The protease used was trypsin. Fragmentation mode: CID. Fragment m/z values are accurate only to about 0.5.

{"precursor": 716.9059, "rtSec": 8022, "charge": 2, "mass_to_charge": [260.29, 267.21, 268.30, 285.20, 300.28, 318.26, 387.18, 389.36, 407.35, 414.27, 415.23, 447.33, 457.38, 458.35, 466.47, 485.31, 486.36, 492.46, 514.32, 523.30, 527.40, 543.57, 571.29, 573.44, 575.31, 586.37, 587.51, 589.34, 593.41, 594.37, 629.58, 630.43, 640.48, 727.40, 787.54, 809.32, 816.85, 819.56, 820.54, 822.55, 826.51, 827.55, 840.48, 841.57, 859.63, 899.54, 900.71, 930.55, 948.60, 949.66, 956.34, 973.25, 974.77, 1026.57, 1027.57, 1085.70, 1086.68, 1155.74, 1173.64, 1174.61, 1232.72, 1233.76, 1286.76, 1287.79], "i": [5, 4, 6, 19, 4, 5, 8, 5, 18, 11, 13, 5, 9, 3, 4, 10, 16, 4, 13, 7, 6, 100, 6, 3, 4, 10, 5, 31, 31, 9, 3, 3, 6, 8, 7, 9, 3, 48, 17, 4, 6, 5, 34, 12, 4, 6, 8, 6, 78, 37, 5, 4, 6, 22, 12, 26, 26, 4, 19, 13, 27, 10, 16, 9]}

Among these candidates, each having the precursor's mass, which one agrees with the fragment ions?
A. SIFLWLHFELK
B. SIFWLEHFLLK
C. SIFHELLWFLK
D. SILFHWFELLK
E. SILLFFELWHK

Candidate C.

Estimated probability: 0.99
Peak assignments:
260.29	y2
389.36	y3-18
407.35	y3
457.38	a4
485.31	b4
543.57	y8(2+)
575.31	y4-18
586.37	a5
593.41	y4
594.37	y4 M+1
727.40	b6
819.56	y6
820.54	y6 M+1
822.55	b7-18
840.48	b7
841.57	b7 M+1
930.55	y7-18
948.60	y7
949.66	y7 M+1
1026.57	b8
1027.57	b8 M+1
1085.70	y8
1155.74	b9-18
1173.64	b9
1174.61	b9 M+1
1232.72	y9
1233.76	y9 M+1
1286.76	b10
1287.79	b10 M+1